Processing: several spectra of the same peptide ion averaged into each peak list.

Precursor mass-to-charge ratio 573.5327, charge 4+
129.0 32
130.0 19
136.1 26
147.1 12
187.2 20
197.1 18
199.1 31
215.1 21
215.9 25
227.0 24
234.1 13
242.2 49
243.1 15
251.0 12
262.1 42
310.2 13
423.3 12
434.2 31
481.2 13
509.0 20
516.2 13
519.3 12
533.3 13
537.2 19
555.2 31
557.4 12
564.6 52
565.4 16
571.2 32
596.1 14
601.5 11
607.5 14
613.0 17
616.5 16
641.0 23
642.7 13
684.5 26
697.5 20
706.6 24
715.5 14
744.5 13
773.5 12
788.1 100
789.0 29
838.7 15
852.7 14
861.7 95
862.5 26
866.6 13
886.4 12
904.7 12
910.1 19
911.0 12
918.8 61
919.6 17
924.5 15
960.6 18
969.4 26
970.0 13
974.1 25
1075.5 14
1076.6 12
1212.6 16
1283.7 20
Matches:
1. GALLTNFYQAHDYLLHGDDK	99%
Modified residues: none
Chemical formula: C104H151N27O32
Calculated monoisotopic mass: 2290.1018 Da
Matched intensity: 44%
Bonds covered: 14 of 19
Protein: Transcriptional activator CadC (cadC, P23890)
Residues: 334-353
Identified fragments:
* 129.0 = b2
* 136.1 = imm. Y
* 147.1 = y1
* 242.2 = b3
* 262.1 = y2
* 434.2 = y4
* 571.2 = y5
* 684.5 = y6
* 697.5 = y12-H2O^2
* 706.6 = y12^2
* 788.1 = y13^2
* 861.7 = y14^2
* 918.8 = y15^2
* 960.6 = y8 or y16-NH3^2
* 1075.5 = y9
* 1076.6 = y9 iso1
* 1212.6 = y10
* 1283.7 = y11

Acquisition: The origin of the sample is Escherichia coli. Precursors were fragmented using HCD. MS2 resolution: low (0.5 m/z tolerance).